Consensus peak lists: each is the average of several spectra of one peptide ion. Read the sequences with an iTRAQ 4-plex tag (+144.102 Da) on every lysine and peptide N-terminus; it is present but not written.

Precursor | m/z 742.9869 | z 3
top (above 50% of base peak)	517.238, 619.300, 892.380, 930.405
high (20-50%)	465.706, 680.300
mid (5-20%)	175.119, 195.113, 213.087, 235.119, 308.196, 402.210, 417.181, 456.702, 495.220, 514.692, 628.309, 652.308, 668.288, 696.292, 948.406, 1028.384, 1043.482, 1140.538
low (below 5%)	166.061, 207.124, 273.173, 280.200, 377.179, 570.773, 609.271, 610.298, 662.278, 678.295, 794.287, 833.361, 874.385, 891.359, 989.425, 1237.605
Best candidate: GAEDYPDPPLPHSYS(+79.97)SDR (moderate, 65%); GAEDYPDPPLPHS(+79.97)YSSDR (very weak, 25%); GAEDYPDPPLPHSYSS(+79.97)DR (very weak, 10%)
Protein match: Sorbin and SH3 domain-containing protein 2 (Sorbs2, Q3UTJ2)
Protein positions: 1083-1100
Peak identities (best match): 175.119 y1; 195.113 int PP; 207.124 int PH-CO; 213.087 int PD; 235.119 int PH; 273.173 b2; 308.196 int PPL; 377.179 y3; 402.210 b3; 417.181 y7-H3PO4 2+; 465.706 y8-H3PO4 2+; 514.692 y8 2+; 517.238 b4; 570.773 y10-H3PO4 2+; 609.271 y5-H3PO4; 619.300 y11-H3PO4 2+; 652.308 a5; 668.288 y11 2+; 680.300 b5; 696.292 y6-H3PO4; 833.361 y7-H3PO4; 892.380 b7; 930.405 y8-H3PO4; 989.425 b8; 1028.384 y8; 1043.482 y9-H3PO4; 1140.538 y10-H3PO4; 1237.605 y11-H3PO4

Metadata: Taxon: Mus musculus. Frag. method: HCD.